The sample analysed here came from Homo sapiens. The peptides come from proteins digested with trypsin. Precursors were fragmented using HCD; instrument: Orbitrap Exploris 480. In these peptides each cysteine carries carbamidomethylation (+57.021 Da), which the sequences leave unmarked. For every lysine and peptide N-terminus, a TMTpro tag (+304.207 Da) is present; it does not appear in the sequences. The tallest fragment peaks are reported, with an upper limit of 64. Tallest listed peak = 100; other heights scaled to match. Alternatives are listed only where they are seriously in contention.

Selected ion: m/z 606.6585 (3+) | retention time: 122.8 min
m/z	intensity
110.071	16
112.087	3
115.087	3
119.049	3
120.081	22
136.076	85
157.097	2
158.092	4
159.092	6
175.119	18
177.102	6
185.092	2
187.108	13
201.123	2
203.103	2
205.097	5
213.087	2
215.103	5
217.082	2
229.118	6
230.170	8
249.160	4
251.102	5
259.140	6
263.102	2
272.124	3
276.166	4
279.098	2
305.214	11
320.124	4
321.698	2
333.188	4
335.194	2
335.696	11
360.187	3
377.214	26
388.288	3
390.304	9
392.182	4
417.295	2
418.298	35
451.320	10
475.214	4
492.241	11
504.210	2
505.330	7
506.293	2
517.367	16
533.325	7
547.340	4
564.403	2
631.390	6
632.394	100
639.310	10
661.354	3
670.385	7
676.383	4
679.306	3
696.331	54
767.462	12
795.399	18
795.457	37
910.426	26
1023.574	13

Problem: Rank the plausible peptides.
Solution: LVDYLDVGFDTTR
Estimated confidence: secure

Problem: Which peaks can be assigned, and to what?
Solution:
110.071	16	n/a
112.087	3	R-NH3 immonium
115.087	3	n/a
119.049	3	n/a
120.081	22	F immonium
136.076	85	Y immonium
157.097	2	VG internal
158.092	4	y1-NH3
159.092	6	n/a
175.119	18	y1
177.102	6	GF-CO internal
185.092	2	TT-H2O internal
187.108	13	VD-CO internal
201.123	2	LD-CO internal
203.103	2	TT internal
205.097	5	GF internal
213.087	2	n/a
215.103	5	VD internal
217.082	2	DT internal
229.118	6	LD internal
230.170	8	n/a
249.160	4	n/a
251.102	5	DY-CO internal
259.140	6	y2-NH3
263.102	2	FD internal
272.124	3	DVG internal
276.166	4	y2
279.098	2	DY internal
305.214	11	tag ion
320.124	4	GFD internal
321.698	2	n/a
333.188	4	n/a
335.194	2	n/a
335.696	11	n/a
360.187	3	y3-NH3
377.214	26	y3
388.288	3	n/a
390.304	9	a1
392.182	4	DYL internal
417.295	2	n/a
418.298	35	b1
451.320	10	n/a
475.214	4	y4-NH3
492.241	11	y4
504.210	2	n/a
505.330	7	n/a
506.293	2	n/a
517.367	16	b2
533.325	7	n/a
547.340	4	n/a
564.403	2	n/a
631.390	6	n/a
632.394	100	b3
639.310	10	y5
661.354	3	n/a
670.385	7	n/a
676.383	4	n/a
679.306	3	y6-NH3
696.331	54	y6
767.462	12	a4
795.399	18	y7
795.457	37	b4
910.426	26	y8
1023.574	13	b6

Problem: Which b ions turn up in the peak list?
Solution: b1, b2, b3, b4 and b6.

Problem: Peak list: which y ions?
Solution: y1, y2, y3, y4, y5, y6, y7 and y8.

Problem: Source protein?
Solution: Collagen alpha-3(VI) chain (COL6A3, P12111), residues 1258 to 1270.

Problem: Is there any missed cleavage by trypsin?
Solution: None.